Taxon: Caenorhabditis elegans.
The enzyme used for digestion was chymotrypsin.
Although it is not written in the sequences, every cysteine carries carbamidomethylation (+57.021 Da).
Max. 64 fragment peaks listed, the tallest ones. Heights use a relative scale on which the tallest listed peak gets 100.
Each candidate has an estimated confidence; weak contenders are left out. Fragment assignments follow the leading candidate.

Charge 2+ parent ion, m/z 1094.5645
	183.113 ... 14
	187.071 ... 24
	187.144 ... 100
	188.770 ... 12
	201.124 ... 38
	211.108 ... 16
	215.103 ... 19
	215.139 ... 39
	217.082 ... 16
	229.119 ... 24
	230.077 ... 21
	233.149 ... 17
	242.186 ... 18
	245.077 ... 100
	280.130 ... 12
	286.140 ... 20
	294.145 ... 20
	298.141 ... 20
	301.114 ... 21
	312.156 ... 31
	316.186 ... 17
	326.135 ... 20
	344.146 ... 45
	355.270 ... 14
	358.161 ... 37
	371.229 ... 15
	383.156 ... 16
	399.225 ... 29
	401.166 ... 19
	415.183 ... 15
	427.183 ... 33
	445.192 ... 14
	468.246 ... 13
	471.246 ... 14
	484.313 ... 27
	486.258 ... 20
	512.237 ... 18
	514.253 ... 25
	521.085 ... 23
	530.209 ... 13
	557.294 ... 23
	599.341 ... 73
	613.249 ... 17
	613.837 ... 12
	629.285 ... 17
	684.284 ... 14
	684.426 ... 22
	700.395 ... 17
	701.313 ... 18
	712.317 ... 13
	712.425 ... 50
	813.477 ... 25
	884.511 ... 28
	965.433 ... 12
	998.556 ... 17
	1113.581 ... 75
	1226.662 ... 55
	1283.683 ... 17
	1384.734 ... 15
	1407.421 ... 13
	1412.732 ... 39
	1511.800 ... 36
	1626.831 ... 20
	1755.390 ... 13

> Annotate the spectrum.
233.15 is y2 | 242.19 is b2 | 355.27 is b3 | 484.31 is b4 | 599.34 is b5 | 712.43 is b6 | 813.48 is b7 | 884.51 is b8 | 998.56 is b9 | 1113.58 is b10 | 557.29 is b10++ | 1226.66 is b11 | 613.84 is b11++ | 1283.68 is b12 | 1412.73 is b13 | 1511.80 is b14 | 1626.83 is b15 | 215.14 is y2-H2O | 316.19 is y3-H2O | 684.43 is a6 | 1384.73 is a13 | 286.14 is int(DLG) | 301.11 is int(AND) | 326.14 is int(EVD-H2O) | 344.15 is int(EVD) | 358.16 is int(IED) | 371.23 is int(KIE) | 399.23 is int(LGEV) | 401.17 is int(GEVD) | 415.18 is int(DLGE) | 445.19 is int(DEVT) | 471.25 is int(IEDI) | 486.26 is int(KIED)

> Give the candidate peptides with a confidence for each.
IKIEDITANDLGEVDEVTIT, probability 0.99

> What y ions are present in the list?
y2.

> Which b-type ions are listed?
b2, b3, b4, b5, b6, b7, b8, b9, b10, b11, b12, b13, b14 and b15.

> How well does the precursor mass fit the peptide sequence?
Calculated m/z 1094.5652 implies an error of -0.6 ppm.